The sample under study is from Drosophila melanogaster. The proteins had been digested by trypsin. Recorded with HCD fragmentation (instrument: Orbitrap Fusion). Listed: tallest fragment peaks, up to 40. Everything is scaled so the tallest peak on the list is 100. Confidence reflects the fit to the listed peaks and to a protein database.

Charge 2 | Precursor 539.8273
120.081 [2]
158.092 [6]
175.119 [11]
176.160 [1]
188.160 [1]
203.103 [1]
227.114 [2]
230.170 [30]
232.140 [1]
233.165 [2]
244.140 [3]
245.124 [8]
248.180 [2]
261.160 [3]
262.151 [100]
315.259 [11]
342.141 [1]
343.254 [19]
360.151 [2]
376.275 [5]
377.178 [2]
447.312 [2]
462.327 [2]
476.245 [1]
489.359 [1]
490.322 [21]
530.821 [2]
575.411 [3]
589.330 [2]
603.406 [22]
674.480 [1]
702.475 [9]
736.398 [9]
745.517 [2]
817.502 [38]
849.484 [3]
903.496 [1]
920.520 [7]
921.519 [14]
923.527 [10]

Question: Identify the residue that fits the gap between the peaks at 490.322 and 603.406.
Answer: Peak-to-peak difference 113.084; matches leucine or isoleucine (L/I), residue mass 113.084.

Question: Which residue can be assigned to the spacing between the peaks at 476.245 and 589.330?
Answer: gap=113.085; residue=leucine or isoleucine (L/I); residue mass=113.084

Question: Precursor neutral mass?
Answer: Result 1077.640 Da; calc: (m/z − 1.00728) × 2.

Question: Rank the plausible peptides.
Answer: [+229.1629]-IFLVDSR
P(correct): 0.99
Alternatives: none

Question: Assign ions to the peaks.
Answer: 262.151 [y2]; 817.502 [b5]; 230.170 [cleaved tag]; 603.406 [b3]; 490.322 [b2]; 343.254 [b1]; 315.259 [a1]; 175.119 [y1]; 736.398 [y6]; 702.475 [b4]; 245.124 [y2-NH3]; 158.092 [y1-NH3]; 261.160 [int FL]; 575.411 [a3]; 244.140 [y2-H2O]; 462.327 [a2]; 360.151 [y3-NH3]; 589.330 [y5]; 233.165 [int FL-CO]; 120.081 [immonium F]; 377.178 [y3]; 530.821 [precursor-H2O²⁺]; 674.480 [a4]; 476.245 [y4]

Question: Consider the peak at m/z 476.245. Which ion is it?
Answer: That peak, m/z 476.245, is y4: the last 4 residues (VDSR), charge 1+.

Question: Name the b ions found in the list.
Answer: b1, b2, b3, b4 and b5.

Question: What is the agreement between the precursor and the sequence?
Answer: The calculated m/z comes out at 539.8265, for an error of +1.4 ppm.